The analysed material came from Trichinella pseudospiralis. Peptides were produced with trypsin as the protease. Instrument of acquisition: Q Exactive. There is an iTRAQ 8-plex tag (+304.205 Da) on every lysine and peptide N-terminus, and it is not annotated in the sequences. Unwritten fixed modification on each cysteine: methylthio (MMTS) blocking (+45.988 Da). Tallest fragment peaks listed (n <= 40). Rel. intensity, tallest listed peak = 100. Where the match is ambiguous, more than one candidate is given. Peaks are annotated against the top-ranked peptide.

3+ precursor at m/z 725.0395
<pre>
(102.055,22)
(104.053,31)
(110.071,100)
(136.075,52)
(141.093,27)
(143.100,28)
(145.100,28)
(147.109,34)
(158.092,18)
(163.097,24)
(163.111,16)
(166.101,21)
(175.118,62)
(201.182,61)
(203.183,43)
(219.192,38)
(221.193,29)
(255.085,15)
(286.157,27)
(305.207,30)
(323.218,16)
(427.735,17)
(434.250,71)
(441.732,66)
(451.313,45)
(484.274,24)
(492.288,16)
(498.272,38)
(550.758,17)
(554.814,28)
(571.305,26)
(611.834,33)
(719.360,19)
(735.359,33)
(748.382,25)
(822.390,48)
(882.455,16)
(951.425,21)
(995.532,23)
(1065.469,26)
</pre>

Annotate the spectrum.
102.06,imm(E)
104.05,imm(M)
136.08,imm(Y)
158.09,y1-NH3+
175.12,y1+
441.73,b4++
498.27,b5++
554.81,b6++
611.83,b7++
719.36,precursor-NH3+++
735.36,y7+
748.38,b10++
822.39,y8+
882.46,b4+
951.43,y9+
995.53,b5+
1065.47,y10+

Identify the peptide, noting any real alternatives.
YREELLNESGMMAGIR [0.99]